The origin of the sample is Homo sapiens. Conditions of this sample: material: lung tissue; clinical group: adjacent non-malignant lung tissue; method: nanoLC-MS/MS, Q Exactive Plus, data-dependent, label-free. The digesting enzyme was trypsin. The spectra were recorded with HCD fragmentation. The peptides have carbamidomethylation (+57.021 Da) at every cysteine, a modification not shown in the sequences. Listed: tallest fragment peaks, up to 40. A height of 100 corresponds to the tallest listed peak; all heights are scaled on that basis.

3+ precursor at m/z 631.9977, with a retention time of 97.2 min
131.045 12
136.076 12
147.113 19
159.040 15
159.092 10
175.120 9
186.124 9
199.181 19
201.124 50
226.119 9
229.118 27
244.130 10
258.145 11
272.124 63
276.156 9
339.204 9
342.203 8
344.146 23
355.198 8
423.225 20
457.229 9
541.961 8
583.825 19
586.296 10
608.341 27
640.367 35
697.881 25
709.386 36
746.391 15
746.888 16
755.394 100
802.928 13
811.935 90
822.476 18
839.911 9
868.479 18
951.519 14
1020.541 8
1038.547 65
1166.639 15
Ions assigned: y1 147.113, y2 276.156, y3 423.225, y5 608.341, y6 709.386, y6^2 355.198, y7 822.476, y8 951.519, y9 1038.547, y10 1166.639, y10^2 583.825, y11^2 640.367, y12^2 697.881, y13^2 755.394, y14^2 811.935, y15^2 868.479, b1 159.040, b2 272.124, y2-H2O 258.145, y9-H2O 1020.541, y13-H2O^2 746.391, y14-H2O^2 802.928, a1 131.045, a2 244.130, int GK 186.124, int LD-CO 201.124, int LD 229.118, int LLD 342.203, int LDD 344.146, int LLDD 457.229, y13-H2O^2 iso1 746.888
Proposed sequence: (carb)-DLLDDLKSELTGKFEK
Confidence in the match: firm
PTMs: carbamylation on the N-terminus
Elemental formula: C83H136N20O30
Theoretical neutral mass: 1892.9731 Da
Mass error: -1.0 ppm
Explained intensity: 90%
Bond coverage: 14 of 15
Taxon: Homo sapiens
Precursor neutral mass: 1892.971 Da
Order taken from the database: G12-K13